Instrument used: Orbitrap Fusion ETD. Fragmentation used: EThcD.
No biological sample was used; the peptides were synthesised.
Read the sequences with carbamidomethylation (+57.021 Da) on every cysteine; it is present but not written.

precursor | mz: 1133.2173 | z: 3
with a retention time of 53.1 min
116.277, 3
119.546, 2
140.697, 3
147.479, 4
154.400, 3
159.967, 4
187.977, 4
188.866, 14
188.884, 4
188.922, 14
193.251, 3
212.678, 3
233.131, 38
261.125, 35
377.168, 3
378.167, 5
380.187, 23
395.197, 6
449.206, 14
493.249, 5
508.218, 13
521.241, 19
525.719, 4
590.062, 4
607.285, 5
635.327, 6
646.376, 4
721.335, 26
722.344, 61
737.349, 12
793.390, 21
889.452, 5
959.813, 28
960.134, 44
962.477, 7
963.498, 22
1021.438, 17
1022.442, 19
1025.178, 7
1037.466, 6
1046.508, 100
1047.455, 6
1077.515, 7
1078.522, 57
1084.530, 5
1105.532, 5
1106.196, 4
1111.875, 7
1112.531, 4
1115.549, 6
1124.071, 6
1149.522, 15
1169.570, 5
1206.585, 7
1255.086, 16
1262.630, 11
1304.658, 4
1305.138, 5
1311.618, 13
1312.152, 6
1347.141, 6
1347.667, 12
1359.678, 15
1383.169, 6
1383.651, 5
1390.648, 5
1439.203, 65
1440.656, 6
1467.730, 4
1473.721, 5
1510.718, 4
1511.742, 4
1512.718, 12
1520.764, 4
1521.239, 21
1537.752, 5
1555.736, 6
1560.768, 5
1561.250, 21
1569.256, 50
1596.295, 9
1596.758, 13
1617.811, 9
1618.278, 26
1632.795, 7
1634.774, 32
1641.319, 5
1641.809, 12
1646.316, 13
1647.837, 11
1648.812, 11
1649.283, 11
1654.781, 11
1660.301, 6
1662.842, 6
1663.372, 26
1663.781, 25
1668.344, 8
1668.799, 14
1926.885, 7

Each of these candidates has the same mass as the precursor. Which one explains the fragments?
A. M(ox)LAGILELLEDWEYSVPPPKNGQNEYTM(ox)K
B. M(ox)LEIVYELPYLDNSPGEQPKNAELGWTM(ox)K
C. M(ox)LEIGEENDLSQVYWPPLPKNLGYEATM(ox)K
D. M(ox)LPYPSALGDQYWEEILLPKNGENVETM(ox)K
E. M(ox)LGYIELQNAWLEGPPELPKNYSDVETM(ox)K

The answer is M(ox)LPYPSALGDQYWEEILLPKNGENVETM(ox)K, option D.

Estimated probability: 0.99
Marked peaks: 233.131 = a2, 261.125 = b2, 378.167 = y3-NH3, 380.187 = z3+H, 395.197 = y3, 493.249 = a4, 508.218 = z4, 521.241 = b4, 607.285 = z5, 635.327 = c5, 721.335 = z6, 722.344 = c6, 737.349 = y6, 793.390 = c7, 889.452 = b8, 963.498 = c9, 1021.438 = z9, 1022.442 = z9+H, 1037.466 = y9, 1046.508 = y27+++, 1077.515 = c10-H, 1078.522 = c10, 1111.875 = p-CH4SO+++, 1149.522 = z10, 1206.585 = c11, 1255.086 = y21++, 1311.618 = y22++, 1347.141 = y23++, 1359.678 = z12, 1439.203 = y25++, 1510.718 = c26++, 1511.742 = y26-H2O++, 1512.718 = z26++, 1520.764 = y26++, 1555.736 = c13, 1560.768 = y27-NH3++, 1561.250 = c27++, 1569.256 = y27++, 1617.811 = z28++, 1634.774 = c28++, 1926.885 = c16